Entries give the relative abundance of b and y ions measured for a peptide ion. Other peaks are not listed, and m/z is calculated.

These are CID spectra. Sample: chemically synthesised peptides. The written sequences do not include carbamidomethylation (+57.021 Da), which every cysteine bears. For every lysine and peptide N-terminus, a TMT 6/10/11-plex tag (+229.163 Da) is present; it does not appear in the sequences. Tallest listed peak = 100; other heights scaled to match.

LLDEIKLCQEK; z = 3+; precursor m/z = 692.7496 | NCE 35
343.25 14 b1
376.28 14 y1
456.34 8 b2
505.32 8 y2
571.37 67 b3
585.88 33 b6^2
632.38 16 y6^2
633.38 11 y3
642.42 20 b7^2
700.41 12 b4
722.44 14 b8^2
753.44 100 y8^2
786.47 14 b9^2
793.41 21 y4
810.96 26 y9^2
813.49 8 b5
850.99 23 b10^2
867.50 48 y10^2
906.49 18 y5
1170.75 2 b6
1263.75 1 y6
1283.83 1 b7

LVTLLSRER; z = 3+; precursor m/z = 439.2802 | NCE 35
175.12 35 y1
230.63 10 y3^2
274.15 4 y4^2
304.16 9 y2
330.69 8 y5^2
343.25 20 b1
387.24 6 y6^2
442.32 7 b2
460.26 2 y3
487.29 29 y8^2
506.84 25 b7^2
543.37 66 b3
547.29 14 y4
571.36 100 b8^2
656.45 54 b4
660.38 7 y5
769.54 7 b5
773.46 2 y6
856.57 2 b6
874.51 2 y7

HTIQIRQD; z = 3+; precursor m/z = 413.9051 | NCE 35
184.12 2 b1^2
234.64 13 b2^2
262.10 1 y2
266.15 1 y4^2
291.18 27 b3^2
330.18 11 y5^2
355.21 27 b4^2
367.23 19 b1
386.72 5 y6^2
418.20 3 y3
437.24 2 y7^2
468.28 31 b2
489.81 4 b6^2
531.29 33 y4
553.84 4 b7^2
581.36 16 b3
659.35 100 y5
709.42 2 b4
772.43 2 y6

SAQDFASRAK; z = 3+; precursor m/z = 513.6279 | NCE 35
376.28 4 y1
388.24 1 b2
447.31 6 y2
454.78 100 y6^2
546.79 3 b8^2
582.30 1 b9^2
611.84 2 y9^2
631.32 42 b4
778.39 2 b5
849.43 1 b6

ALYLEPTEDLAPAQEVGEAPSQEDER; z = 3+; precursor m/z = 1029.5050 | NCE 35
414.29 2 b2
419.19 1 y3
430.69 2 y7^2
548.23 3 y4
577.35 3 b3
608.78 2 y11^2
673.30 3 y12^2
676.29 2 y5
690.44 5 b4
737.33 2 y13^2
763.32 1 y6
772.84 2 y14^2
819.48 24 b5
821.37 28 y15^2
856.89 7 y16^2
860.37 100 y7
913.43 3 y17^2
916.53 2 b6
931.41 38 y8
970.95 5 y18^2
1017.58 9 b7
1060.45 8 y9
1085.99 2 y20^2
1117.48 24 y10
1134.52 2 y21^2
1146.62 5 b8
1199.04 1 y22^2
1216.54 7 y11
1261.65 7 b9
1337.11 2 y24^2
1345.59 4 y12
1374.74 13 b10
1393.65 2 y25^2
1445.77 84 b11
1473.65 2 y13
1613.86 3 b13
1641.74 10 y15
1712.77 2 y16
1741.92 3 b14
1870.96 1 b15
1970.03 1 b16

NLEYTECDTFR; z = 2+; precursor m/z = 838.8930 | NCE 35
322.19 3 y2
344.21 31 b1
423.24 88 y3
457.30 25 b2
538.26 7 y4
586.34 67 b3
610.75 1 y9^2
698.29 43 y5
749.40 35 b4
827.34 10 y6
850.45 13 b5
928.38 23 y7
979.49 52 b6
1091.45 59 y8
1139.52 12 b7
1220.49 35 y9
1254.55 100 b8
1333.57 26 y10
1355.60 12 b9
1502.67 12 b10

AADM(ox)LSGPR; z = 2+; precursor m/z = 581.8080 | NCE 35
175.12 2 y1
272.17 3 y2
301.21 7 b1
329.19 5 y3
372.24 4 b2
416.23 3 y4
487.27 100 b3
529.31 16 y5
634.31 2 b4
676.34 62 y6
747.39 6 b5
791.37 3 y7
834.42 11 b6
862.41 6 y8
891.44 8 b7
988.50 4 b8

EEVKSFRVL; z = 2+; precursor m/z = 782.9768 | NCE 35
359.21 9 b1
387.27 2 y3
472.79 2 b4^2
488.26 20 b2
489.82 2 y6^2
516.31 2 b5^2
534.34 6 y4
539.35 14 y7^2
587.32 5 b3
589.84 9 b6^2
603.87 30 y8^2
621.37 9 y5
667.90 100 b7^2
717.43 50 b8^2
944.58 8 b4
978.63 10 y6
1031.61 4 b5
1077.70 20 y7
1178.68 3 b6
1206.74 12 y8

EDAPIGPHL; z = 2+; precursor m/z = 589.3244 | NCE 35
268.66 1 y5^2
269.16 16 y2
359.21 4 b1
366.21 14 y3
423.24 25 y4
474.24 75 b2
523.78 100 b8^2
536.32 4 y5
545.28 22 b3
633.37 9 y6
642.33 8 b4
704.41 40 y7
755.41 58 b5
812.44 66 b6
819.44 3 y8
909.49 6 b7

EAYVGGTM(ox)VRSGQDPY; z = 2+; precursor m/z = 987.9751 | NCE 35
359.21 2 b1
430.25 2 b2
593.31 6 b3
692.38 6 b4
749.40 2 b5
791.40 1 b13^2
808.87 1 y15^2
822.37 1 y7
848.91 100 b14^2
897.44 2 b15^2
907.47 1 b7
921.44 1 y8
1283.57 3 y12
1382.64 2 y13

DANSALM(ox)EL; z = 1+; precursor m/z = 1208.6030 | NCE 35
345.20 4 b1
416.23 5 b2
530.28 17 b3
617.31 25 b4
679.33 1 y6
688.35 53 b5
801.43 100 b6
864.41 6 y8
948.47 37 b7
1077.51 74 b8